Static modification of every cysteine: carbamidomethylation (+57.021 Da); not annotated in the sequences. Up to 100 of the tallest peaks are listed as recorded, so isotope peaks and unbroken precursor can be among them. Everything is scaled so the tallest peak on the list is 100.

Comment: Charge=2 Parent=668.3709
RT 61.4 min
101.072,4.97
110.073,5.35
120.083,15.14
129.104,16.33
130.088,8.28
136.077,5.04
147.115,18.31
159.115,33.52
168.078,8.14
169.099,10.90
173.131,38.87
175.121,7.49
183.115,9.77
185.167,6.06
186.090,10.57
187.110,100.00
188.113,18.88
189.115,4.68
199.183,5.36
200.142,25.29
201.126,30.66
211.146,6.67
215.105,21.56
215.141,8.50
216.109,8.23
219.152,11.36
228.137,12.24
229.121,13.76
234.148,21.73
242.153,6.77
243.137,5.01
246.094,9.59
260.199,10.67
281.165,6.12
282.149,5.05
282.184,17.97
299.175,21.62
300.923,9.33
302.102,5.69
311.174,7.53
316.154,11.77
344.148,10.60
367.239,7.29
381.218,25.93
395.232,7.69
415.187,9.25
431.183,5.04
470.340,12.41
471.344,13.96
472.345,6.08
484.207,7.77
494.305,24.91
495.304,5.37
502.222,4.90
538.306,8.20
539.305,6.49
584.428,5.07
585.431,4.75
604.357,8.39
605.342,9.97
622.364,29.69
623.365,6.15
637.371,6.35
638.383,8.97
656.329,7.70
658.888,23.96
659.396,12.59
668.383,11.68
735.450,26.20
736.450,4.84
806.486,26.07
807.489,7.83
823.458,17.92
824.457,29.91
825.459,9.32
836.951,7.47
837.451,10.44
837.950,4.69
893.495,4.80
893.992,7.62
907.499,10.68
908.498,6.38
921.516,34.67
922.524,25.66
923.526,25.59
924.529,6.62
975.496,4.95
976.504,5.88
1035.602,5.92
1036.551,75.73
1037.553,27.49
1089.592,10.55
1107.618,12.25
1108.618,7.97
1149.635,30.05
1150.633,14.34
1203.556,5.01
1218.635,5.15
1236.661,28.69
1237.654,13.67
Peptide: VSLDDAIQLFSK
How sure: near certain
PTMs: none
Chemical formula: C60H98N14O20
Mass error: +14.3 ppm
Explained intensity: 58%
Bonds covered: 11 of 11
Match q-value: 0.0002
Source protein: PepSY domain-containing protein (RAK27_13090, A0AAW9JVG5)
Species: Carnobacterium maltaromaticum
Precursor neutral mass: 1334.727 Da
Order not fixed by the main ion series: none
Annotation:
101.07: Q immonium
120.08: F immonium
129.10: y1-H2O
130.09: y1-NH3
147.12: y1
159.12: a2
169.10: b2-H2O
173.13: int. SL-CO
183.12: int. SL-H2O
187.11: b2
188.11: b2 13C
189.12: b2 13C2
201.13: int. SL
229.12: int. LD
234.15: y2
242.15: int. IQ
282.18: b3-H2O
302.10: int. DDA
316.15: int. SLD
344.15: int. LDD
381.22: y3
395.23: y7-NH3++
415.19: int. LDDA
431.18: int. SLDD
494.31: y4
495.30: y4 13C
604.36: y5-H2O
605.34: y5-NH3
622.36: y5
623.37: y5 13C
735.45: y6
736.45: y6 13C
806.49: y7
807.49: y7 13C
921.52: y8
1036.55: y9
1037.55: y9 13C
1149.64: y10
1150.63: y10 13C
1236.66: y11
1237.65: y11 13C
Likely co-fragmented peptide: QGIIVWVYSLR [z=2] - y1 175.12, b2 186.09, b3 299.18, y4 538.31, y5 637.37, y6 823.46, y7 922.52

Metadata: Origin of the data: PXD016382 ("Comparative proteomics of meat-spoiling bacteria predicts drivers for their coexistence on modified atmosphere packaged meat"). Sample conditions: material: bacterial cells; medium: meat simulation medium; time: exponential growth phase. enzyme=trypsin. Instrument used: Q Exactive HF-X. Fragmentation used: HCD.